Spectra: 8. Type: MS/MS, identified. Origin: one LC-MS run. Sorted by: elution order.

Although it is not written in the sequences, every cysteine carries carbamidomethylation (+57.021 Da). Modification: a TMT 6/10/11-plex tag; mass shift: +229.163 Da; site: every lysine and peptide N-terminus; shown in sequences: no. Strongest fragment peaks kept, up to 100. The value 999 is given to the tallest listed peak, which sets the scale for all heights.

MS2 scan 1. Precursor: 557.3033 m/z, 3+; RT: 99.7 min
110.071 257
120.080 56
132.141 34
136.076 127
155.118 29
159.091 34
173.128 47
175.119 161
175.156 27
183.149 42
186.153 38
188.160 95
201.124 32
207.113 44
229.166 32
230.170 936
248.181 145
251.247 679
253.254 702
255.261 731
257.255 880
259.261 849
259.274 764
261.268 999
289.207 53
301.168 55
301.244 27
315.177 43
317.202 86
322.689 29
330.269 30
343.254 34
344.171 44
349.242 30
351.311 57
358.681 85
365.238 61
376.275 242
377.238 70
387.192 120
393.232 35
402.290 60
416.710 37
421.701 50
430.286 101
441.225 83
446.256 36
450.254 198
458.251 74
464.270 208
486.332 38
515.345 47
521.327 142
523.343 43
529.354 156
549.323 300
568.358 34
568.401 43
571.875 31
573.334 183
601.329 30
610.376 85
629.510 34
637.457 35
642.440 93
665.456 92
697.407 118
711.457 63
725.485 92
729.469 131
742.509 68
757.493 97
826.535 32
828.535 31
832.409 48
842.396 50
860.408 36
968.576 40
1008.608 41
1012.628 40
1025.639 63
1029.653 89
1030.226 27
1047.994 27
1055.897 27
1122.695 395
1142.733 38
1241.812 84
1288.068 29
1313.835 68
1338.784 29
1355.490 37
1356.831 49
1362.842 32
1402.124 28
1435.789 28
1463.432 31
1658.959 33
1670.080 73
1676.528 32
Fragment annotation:
  376.28 y1 +K
  523.34 y2 +F
  610.38 y3 +S
  697.41 y4 +S
  377.24 b1 +F
  464.27 b2 +S
  601.33 b3 +H
  301.17 b3^2+
  358.68 b4^2+ +D
  387.19 b5^2+ +G
  860.41 b6 +S
  446.26 b2-18
  842.40 b6-18
  421.70 b6-18^2+
  349.24 a1
  573.33 a3
  832.41 a6
  110.07 imm H
  120.08 imm F
  230.17 tag ion
Peptide call: FSHDGSISSFK
How sure: strong, 90%
Could also be: none close

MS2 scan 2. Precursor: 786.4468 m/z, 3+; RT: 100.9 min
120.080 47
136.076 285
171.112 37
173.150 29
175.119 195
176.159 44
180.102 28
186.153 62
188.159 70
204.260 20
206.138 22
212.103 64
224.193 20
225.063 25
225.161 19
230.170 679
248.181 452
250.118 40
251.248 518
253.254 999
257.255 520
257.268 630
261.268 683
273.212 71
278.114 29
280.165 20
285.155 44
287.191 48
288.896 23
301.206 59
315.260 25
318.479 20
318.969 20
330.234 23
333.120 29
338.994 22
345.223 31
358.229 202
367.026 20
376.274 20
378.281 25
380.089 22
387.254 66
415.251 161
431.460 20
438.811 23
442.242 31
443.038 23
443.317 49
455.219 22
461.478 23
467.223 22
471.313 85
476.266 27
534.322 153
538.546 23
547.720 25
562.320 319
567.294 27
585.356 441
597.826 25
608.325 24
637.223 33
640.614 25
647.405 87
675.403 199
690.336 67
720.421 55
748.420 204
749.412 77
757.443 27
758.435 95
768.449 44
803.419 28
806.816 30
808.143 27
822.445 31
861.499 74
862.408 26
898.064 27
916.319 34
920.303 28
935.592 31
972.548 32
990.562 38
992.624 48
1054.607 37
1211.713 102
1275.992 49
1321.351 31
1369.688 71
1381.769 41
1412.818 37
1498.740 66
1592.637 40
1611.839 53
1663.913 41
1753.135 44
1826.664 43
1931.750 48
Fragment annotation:
  376.27 y1 +K
  1211.71 y7
  768.45 y10^2+ +PNI
  287.19 b1 +G
  415.25 b2 +Q
  562.32 b3 +F
  675.40 b4 +L
  822.45 b5 +M[Oxidation]
  758.44 b5-64
  387.25 a2
  534.32 a3
  647.41 a4
  120.08 imm F
  136.08 imm Y
  230.17 tag ion
Peptide call: GQFLM[Oxidation]PNIGYGSNKK
How sure: strong, 90%
Could also be: none close

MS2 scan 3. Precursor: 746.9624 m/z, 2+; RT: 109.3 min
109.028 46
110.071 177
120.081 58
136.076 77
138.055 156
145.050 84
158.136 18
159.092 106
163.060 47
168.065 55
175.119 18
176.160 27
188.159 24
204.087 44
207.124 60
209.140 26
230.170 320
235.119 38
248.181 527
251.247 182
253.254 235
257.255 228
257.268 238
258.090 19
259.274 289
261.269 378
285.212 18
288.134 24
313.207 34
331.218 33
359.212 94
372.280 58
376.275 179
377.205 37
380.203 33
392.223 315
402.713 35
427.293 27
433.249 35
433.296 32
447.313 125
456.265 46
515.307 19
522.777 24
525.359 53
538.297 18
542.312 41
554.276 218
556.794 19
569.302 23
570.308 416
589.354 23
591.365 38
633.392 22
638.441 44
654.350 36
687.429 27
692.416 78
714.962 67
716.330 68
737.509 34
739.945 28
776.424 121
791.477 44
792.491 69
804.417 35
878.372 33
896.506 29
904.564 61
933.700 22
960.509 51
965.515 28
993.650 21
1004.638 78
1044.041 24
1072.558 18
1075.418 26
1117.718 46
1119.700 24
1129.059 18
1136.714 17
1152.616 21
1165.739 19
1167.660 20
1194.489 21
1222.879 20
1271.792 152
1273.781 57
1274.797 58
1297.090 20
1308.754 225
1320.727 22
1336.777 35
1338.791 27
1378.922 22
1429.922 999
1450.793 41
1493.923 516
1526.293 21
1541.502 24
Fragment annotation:
  376.28 y1 +K
  433.30 y2 +G
  591.37 y4 +SA
  692.42 y5 +T
  791.48 y6 +V
  904.56 y7 +I
  377.21 b1 +M[Oxidation]
  589.35 b3 +IV
  525.36 b3-64
  638.44 b4-64
  737.51 b5-64
  714.96 parent-64^2+
  230.17 tag ion
Peptide call: M[Oxidation]IVIVTSAGK
How sure: strong, 90%
Could also be: none close

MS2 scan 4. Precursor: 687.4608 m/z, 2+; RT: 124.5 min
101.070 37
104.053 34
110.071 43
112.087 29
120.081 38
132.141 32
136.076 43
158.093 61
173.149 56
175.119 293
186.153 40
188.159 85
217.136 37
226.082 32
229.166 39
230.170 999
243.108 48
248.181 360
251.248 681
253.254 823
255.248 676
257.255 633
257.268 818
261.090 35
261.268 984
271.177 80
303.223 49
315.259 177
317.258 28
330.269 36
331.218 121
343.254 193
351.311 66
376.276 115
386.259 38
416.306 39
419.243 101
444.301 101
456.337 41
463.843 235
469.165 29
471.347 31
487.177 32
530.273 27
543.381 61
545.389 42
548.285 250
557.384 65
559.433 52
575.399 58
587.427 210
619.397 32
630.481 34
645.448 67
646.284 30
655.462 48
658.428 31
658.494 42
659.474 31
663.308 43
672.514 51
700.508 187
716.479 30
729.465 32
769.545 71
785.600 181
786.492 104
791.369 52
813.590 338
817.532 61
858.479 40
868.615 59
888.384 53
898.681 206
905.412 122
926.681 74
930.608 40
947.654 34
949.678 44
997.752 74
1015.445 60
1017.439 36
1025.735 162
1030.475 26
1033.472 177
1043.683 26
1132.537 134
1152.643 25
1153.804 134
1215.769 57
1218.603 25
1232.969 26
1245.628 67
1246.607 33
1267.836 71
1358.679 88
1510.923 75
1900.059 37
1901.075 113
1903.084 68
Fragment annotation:
  376.28 y1 +K
  645.45 y4 +GIV
  716.48 y5 +A
  817.53 y6 +T
  930.61 y7 +L
  1043.68 y8 +I
  331.22 b1 +T
  444.30 b2 +I
  557.38 b3 +L
  658.43 b4 +T
  729.47 b5 +A
  786.49 b6 +G
  303.22 a1
  416.31 a2
  230.17 tag ion
Peptide call: TILTAGIVK
How sure: strong, 90%
Could also be: none close
Further peaks fit a co-eluting peptide: IKLLVQNQDEMLR/3 at m/z 686.74, with y1 175.12, y3 419.24, y4 548.29, y5 663.31, b2 700.51, y6 791.37, b3 813.59, y7 905.41, b4 926.68, y8 1033.47, y9 1132.54, b6 1153.80, y10 1245.63, b9 1510.92

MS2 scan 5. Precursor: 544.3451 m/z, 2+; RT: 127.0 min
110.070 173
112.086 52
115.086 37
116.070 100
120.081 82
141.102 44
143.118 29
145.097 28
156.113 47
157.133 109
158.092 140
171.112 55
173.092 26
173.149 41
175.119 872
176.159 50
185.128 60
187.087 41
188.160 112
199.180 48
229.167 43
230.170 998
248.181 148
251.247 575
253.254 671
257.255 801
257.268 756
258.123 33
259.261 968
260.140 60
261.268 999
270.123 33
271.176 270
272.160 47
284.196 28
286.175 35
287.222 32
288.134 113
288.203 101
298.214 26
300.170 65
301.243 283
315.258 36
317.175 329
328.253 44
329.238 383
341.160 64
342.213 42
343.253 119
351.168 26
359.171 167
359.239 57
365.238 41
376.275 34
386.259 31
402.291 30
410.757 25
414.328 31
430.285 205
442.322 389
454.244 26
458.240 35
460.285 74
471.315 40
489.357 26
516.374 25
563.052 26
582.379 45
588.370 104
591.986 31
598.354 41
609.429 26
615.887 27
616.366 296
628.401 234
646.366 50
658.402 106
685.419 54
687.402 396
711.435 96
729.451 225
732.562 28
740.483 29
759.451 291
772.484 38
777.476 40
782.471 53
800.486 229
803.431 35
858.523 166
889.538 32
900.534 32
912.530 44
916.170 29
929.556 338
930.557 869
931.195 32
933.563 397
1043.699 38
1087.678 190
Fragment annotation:
  175.12 y1 +R
  288.20 y2 +I
  359.24 y3 +A
  460.29 y4 +T
  646.37 y5 +W
  759.45 y6 +L
  329.24 b1 +V
  442.32 b2 +L
  628.40 b3 +W
  729.45 b4 +T
  800.49 b5 +A
  158.09 y1-17
  271.18 y2-17
  342.21 y3-17
  711.44 b4-18
  782.47 b5-18
  301.24 a1
  414.33 a2
  1087.68 parent
  286.18 internal TAI
  341.16 internal WTA-18
  359.17 internal WTA
  112.09 imm R-17
  230.17 tag ion
Peptide call: VLWTAIR
How sure: very strong, 99%
Could also be: none close

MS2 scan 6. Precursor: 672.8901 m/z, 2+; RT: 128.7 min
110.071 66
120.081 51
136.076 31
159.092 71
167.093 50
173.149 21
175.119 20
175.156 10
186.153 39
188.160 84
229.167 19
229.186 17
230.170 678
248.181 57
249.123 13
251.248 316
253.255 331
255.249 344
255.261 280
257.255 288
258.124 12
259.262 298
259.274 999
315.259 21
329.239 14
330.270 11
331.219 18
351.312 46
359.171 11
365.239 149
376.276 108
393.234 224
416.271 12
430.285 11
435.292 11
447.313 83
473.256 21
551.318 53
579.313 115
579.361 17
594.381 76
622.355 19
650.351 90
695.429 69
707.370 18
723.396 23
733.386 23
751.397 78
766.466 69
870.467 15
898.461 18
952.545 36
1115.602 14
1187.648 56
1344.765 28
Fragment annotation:
  376.28 y1 +K
  447.31 y2 +A
  594.38 y3 +F
  695.43 y4 +T
  766.47 y5 +A
  952.55 y6 +W
  393.23 b1 +Y
  579.31 b2 +W
  650.35 b3 +A
  751.40 b4 +T
  898.46 b5 +F
  430.29 y2-17
  733.39 b4-18
  365.24 a1
  551.32 a2
  622.36 a3
  870.47 a5
  1344.77 parent
  359.17 internal WAT
  120.08 imm F
  136.08 imm Y
  159.09 imm W
  230.17 tag ion
Peptide call: YWATFAK
How sure: very strong, 99%
Could also be: none close

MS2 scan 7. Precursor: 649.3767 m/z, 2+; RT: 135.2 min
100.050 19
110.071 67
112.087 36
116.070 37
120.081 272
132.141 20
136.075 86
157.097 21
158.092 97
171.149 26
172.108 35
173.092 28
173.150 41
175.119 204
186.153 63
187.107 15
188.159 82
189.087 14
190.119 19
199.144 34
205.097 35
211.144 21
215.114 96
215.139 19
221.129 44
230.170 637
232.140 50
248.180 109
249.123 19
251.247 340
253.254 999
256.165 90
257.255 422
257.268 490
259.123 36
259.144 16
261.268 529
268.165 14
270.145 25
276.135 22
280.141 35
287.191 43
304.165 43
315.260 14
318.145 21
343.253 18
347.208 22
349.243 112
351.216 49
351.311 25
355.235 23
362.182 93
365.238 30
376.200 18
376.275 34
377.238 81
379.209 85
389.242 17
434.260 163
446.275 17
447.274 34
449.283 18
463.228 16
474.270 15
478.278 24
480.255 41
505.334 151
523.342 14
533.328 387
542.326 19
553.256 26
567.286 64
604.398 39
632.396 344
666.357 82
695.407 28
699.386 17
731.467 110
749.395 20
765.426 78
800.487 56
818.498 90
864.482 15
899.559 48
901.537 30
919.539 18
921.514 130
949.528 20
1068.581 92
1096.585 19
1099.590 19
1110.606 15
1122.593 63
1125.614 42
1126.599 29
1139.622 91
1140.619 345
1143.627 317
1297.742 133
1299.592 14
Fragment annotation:
  175.12 y1 +R
  232.14 y2 +G
  379.21 y3 +F
  480.26 y4 +T
  567.29 y5 +S
  666.36 y6 +V
  765.43 y7 +V
  921.51 y9 +GV
  377.24 b1 +F
  434.26 b2 +G
  533.33 b3 +V
  632.40 b4 +V
  731.47 b5 +V
  818.50 b6 +S
  919.54 b7 +T
  158.09 y1-17
  215.11 y2-17
  362.18 y3-17
  463.23 y4-17
  800.49 b6-18
  901.54 b7-18
  349.24 a1
  505.33 a3
  604.40 a4
  1297.74 parent
  256.17 internal GVV
  355.24 internal GVVV
  112.09 imm R-17
  120.08 imm F
  230.17 tag ion
Peptide call: FGVVVSTFGR
How sure: very strong, 99%
Could also be: none close

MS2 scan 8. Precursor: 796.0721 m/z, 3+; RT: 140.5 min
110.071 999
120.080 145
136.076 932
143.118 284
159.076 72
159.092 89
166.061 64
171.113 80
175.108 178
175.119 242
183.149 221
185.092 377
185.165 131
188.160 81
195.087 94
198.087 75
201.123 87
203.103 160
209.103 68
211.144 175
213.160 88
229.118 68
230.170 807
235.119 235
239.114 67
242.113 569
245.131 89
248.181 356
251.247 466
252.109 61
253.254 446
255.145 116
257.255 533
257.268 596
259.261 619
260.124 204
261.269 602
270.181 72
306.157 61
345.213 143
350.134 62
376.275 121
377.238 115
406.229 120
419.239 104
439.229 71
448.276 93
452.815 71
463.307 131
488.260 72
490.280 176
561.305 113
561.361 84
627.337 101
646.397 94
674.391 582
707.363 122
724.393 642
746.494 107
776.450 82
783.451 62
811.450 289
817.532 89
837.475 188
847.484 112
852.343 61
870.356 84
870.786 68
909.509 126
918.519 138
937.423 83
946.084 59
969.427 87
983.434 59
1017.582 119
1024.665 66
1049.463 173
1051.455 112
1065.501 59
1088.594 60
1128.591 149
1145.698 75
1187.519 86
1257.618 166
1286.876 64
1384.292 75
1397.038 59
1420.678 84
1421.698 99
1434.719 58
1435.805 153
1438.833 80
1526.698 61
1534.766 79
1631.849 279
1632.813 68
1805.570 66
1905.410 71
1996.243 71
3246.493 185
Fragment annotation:
  175.12 y1 +R
  1049.46 y9
  561.31 b3 +ETT
  674.39 b4 +L
  811.45 b5 +H
  406.23 b5^2+
  255.15 y2-17
  646.40 a4
  783.45 a5
  110.07 imm H
  136.08 imm Y
  230.17 tag ion
Peptide call: ETTLHYLIHNAAVMMCPR
How sure: strong, 85%
Could also be: anything else, very weak, 15%

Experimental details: organism=Mytilus galloprovincialis. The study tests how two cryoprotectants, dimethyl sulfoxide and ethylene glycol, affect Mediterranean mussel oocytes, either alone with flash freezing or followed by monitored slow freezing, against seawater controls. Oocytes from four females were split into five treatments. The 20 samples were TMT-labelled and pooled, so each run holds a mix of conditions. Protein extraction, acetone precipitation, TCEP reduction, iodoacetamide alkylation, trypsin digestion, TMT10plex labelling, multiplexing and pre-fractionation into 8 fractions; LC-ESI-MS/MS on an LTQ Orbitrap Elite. Conditions of this sample: material: oocytes; multiplexed conditions: seawater control, DMSO 1.5 M, ethylene glycol 1.5 M, each cryoprotectant with flash freezing or monitored slow freezing; fraction: 8. Proteins were digested with trypsin. Analysis was carried out on LTQ Orbitrap Elite.